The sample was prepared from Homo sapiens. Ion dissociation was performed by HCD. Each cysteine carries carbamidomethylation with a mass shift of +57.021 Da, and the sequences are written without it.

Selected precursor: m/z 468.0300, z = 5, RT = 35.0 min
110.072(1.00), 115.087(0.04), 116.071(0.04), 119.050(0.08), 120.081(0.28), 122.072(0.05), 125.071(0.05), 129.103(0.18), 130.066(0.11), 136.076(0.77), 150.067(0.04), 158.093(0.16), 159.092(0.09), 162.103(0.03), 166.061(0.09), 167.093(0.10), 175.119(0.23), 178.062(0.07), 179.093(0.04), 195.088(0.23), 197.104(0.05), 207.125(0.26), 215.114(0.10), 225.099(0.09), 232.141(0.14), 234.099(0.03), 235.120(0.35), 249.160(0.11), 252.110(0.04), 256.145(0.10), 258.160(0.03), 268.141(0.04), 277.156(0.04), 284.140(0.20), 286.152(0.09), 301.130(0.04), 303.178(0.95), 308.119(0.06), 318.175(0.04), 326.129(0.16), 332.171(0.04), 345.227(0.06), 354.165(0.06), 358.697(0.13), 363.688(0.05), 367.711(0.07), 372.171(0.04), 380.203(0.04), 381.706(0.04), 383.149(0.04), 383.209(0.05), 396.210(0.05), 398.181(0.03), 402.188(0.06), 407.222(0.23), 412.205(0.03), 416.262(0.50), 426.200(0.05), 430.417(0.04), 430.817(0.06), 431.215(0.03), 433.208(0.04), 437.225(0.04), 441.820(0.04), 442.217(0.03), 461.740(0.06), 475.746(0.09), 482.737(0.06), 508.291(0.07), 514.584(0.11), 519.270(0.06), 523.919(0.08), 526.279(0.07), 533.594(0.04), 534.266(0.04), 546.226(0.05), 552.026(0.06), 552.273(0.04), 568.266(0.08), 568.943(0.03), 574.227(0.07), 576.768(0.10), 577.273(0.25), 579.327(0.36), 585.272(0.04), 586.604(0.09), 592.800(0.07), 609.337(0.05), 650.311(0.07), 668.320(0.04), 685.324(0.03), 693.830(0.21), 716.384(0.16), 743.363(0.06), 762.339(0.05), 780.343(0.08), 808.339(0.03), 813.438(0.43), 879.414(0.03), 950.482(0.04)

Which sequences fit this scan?
MGHGGKPWVSDFSHPHYLAGR, almost certain

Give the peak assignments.
110.072 imm(H), 120.081 imm(F), 136.076 imm(Y), 158.093 y1-NH3, 159.092 imm(W), 167.093 internal GH-CO, 175.119 y1, 195.088 internal GH, 197.104 internal SH-CO, 207.125 internal HP-CO, 215.114 y2-NH3, 225.099 internal SH, 232.141 y2, 235.120 internal HP, 249.160 internal YL-CO, 252.110 internal GHG, 256.145 internal PW-CO, 277.156 internal YL, 284.140 internal PW, 286.152 y3-NH3, 301.130 internal HY, 303.178 y3, 308.119 b3-H2O, 326.129 b3, 358.697 y6²⁺, 380.203 internal HGGK, 383.149 b4, 383.209 internal PWV, 398.181 internal PHY, 407.222 y7²⁺, 416.262 y4, 426.200 b8²⁺, 430.417 y19⁵⁺, 441.820 y20⁵⁺, 519.270 y9²⁺, 568.266 b6, 576.768 b11²⁺, 579.327 y5, 585.272 internal PWVSD, 586.604 b16³⁺, 592.800 y10²⁺, 650.311 b12²⁺, 685.324 y12-NH3²⁺, 716.384 y6, 743.363 y13²⁺, 762.339 b14²⁺, 813.438 y7, 879.414 b16²⁺, 950.482 b9